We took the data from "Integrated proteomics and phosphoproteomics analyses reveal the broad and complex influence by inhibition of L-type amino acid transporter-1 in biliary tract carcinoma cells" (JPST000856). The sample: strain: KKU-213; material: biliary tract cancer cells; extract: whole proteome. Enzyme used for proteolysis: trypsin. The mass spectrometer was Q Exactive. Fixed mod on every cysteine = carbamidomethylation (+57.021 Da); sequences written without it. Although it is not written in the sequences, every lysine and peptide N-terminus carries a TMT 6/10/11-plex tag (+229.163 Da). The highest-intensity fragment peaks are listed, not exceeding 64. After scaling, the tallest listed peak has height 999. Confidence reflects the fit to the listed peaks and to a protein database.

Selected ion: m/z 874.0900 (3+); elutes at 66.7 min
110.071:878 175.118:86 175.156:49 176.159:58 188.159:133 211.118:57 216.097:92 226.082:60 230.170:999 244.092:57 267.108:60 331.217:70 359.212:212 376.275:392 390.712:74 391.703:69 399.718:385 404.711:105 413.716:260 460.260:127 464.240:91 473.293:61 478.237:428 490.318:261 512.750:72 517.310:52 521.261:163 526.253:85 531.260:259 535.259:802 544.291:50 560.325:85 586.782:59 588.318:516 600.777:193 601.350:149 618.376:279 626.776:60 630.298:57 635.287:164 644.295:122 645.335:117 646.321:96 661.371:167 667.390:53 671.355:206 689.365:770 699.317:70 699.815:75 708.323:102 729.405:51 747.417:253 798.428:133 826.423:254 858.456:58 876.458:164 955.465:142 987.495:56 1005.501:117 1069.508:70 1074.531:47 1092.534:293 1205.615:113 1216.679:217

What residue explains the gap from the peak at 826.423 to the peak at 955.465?
They sit 129.042 apart, and that matches glutamate (E) (residue mass 129.043).

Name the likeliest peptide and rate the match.
ETQTHENMSQLSEEEQNK (almost certain)

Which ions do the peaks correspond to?
376.275: y1+, 490.318: y2+, 618.376: y3+, 747.417: y4+, 876.458: y5+, 1005.501: y6+, 1092.534: y7+, 1205.615: y8+, 359.212: b1+, 460.260: b2+, 588.318: b3+, 689.365: b4+, 826.423: b5+, 413.716: b5++, 955.465: b6+, 478.237: b6++, 1069.508: b7+, 535.259: b7++, 600.777: b8++, 644.295: b9++, 708.323: b10++, 473.293: y2-NH3+, 601.350: y3-NH3+, 729.405: y4-H2O+, 858.456: y5-H2O+, 987.495: y6-H2O+, 1074.531: y7-H2O+, 671.355: b4-H2O+, 404.711: b5-H2O++, 526.253: b7-H2O++, 635.287: b9-H2O++, 699.317: b10-H2O++, 699.815: b10-NH3++, 331.217: a1+, 560.325: a3+, 661.371: a4+, 798.428: a5+, 216.097: internal SQ, 226.082: internal EN-H2O, 244.092: internal EN, 267.108: internal HE, 110.071: immonium H, 230.170: intact tag

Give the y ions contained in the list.
y1, y2, y3, y4, y5, y6, y7 and y8.